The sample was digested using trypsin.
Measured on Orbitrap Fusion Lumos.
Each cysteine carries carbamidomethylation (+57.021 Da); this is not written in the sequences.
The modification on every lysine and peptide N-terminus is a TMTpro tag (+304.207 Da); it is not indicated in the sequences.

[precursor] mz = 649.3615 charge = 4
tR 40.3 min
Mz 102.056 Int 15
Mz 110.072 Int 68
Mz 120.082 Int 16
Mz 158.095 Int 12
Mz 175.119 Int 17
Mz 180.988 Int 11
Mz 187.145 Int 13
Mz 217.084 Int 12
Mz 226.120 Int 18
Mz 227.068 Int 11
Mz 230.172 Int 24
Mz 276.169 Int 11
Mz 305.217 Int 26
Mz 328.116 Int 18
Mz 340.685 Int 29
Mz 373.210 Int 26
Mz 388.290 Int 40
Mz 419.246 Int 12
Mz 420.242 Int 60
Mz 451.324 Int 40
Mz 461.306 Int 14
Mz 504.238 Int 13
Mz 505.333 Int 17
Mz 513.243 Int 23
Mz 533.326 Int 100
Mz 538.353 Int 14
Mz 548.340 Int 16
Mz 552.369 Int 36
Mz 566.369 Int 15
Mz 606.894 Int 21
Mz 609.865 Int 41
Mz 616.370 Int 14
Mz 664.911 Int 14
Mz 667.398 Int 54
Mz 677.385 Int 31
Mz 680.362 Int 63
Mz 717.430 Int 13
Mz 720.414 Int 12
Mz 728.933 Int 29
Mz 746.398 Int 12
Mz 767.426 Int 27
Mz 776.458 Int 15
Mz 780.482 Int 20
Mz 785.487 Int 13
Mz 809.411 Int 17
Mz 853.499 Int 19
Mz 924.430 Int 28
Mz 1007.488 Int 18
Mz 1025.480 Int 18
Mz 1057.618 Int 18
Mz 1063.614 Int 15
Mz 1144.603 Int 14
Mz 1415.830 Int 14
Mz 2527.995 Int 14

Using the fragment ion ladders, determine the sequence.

Given a precursor m/z of 649.3615 and a charge of 4+, the neutral mass equals 2593.417 Da.

y series | from C-terminus | start H2O + H+ (19.018):
y1 451.324: +432.306 = K(+304.21)
y2 552.369: +101.045 = T
y3 667.398: +115.029 = D
y4 780.482: +113.084 = L/I
Difference between MH+ and the last y ion: 1813.94 = a stretch that the mass alone does not identify

Reading from the N-terminal end, the b series starts at a proton (1.007):
b1 420.242: +419.235 = D with the terminal +304.21
b2 533.326: +113.084 = L/I
b3 680.362: +147.036 = M(+15.99)
b4 809.411: +129.049 = E
b5 924.430: +115.019 = D
b6 1025.480: +101.050 = T

Across the two ladders, b 1025.480 to the complement of y 780.482: 789.47 = a stretch that the mass alone does not identify

The steps fix DLM(ox)EDT<gap 789.47>LDTK, where a mass stands for residues that they leave open. Read L as L or I.

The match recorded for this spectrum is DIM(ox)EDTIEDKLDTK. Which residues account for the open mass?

- IEDK(tmtpro): calculated 789.456, observed 789.47
Peptide mass: 2593.398 Da (calculated).

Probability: 0.99
Explained peaks: 533.326 is b2, 680.362 is b3, 420.242 is b1, 667.398 is y3, 451.324 is y1, 552.369 is y2, 677.385 is int EDK, 728.933 is y7++, 924.430 is b5, 305.217 is tag ion, 606.894 is y5++, 780.482 is y4, 1025.480 is b6, 505.333 is a2, 809.411 is b4, 548.340 is int DK, 102.056 is imm E, 776.458 is y8-H2O++, 217.084 is int DT, 720.414 is y7-NH3++